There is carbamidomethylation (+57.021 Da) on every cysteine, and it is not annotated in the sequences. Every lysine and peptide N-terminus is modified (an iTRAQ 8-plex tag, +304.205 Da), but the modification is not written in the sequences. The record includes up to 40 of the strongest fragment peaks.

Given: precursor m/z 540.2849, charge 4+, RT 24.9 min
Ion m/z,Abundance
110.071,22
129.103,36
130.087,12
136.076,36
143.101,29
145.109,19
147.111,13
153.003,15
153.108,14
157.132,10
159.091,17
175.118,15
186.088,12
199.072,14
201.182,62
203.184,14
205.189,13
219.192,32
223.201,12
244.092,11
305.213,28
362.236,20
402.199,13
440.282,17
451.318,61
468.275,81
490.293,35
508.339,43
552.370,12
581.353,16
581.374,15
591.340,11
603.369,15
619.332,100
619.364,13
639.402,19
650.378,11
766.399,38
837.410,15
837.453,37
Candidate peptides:
1. GQEFAIDTNGAGGQGK 90%
Modifications: only the fixed ones
Error: -7.9 ppm
Backbone bonds with an ion: 7 of 15
Protein: Calponin-homology (CH) domain-containing protein (FLNB, A0ABI7YC43)
Organism: Felis catus
Precursor neutral mass: 2157.110 Da
Annotated peaks: int. GAG (186.088) | intact tag (305.213) | b1 (362.236) | y1 (451.318) | b2 (490.293) | y2 (508.339) | a3 (591.340) | b3 (619.332) | y3-NH3 (619.364) | b4 (766.399) | b5 (837.453)

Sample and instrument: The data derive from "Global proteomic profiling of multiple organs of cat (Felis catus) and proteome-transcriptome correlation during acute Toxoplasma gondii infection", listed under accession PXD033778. The biological source of the sample is Felis catus. Recorded for this sample: time: 7 days post-infection. Proteolysis: trypsin. Mass spectrometer: TripleTOF 5600.